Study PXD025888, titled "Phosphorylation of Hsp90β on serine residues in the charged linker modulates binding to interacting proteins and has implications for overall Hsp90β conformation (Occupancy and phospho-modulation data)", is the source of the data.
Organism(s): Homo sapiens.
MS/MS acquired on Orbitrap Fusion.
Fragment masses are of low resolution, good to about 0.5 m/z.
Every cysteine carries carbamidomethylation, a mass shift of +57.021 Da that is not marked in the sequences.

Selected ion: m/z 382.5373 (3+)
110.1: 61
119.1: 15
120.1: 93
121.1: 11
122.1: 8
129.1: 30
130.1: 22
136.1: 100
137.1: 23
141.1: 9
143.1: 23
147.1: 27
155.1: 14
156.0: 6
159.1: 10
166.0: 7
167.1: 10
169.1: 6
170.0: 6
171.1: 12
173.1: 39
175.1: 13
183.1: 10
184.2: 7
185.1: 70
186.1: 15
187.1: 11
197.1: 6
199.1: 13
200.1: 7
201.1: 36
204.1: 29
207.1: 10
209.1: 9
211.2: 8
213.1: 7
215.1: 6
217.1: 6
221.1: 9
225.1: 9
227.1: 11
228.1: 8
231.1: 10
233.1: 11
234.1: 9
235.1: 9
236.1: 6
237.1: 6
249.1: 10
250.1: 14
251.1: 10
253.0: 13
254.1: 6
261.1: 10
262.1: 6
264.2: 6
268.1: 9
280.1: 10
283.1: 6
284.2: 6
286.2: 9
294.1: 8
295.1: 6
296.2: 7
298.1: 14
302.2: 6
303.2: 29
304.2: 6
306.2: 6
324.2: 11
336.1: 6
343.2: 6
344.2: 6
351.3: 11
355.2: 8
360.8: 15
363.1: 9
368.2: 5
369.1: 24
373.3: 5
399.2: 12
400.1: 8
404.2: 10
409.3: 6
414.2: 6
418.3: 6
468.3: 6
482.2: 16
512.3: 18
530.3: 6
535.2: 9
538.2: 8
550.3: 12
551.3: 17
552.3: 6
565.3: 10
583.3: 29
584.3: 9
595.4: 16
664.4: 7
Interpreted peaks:
- 185.1: y1 +R[Label:13C(6)15N(4)]
- 298.1: y2 +L
- 399.2: y3 +T
- 512.3: y4 +L
- 583.3: y5 +A
- 360.8: y6(2+) +H
- 418.3: y7(2+) +D
- 110.1: Imm-H
- 120.1: Imm-F
- 136.1: Imm-Y
- 584.3: y5 13C
Sequences that fit:
  YFDHALTLR[Label:13C(6)15N(4)]: strong
Modifications: a heavy SILAC label on R9 | Calculated mass: 1144.5905 Da | Mass error: -0.3 ppm | Matched intensity: 30% | Bond coverage: 7 of 8 | Organism: Homo sapiens | Stretches of unproven order: Y1-F2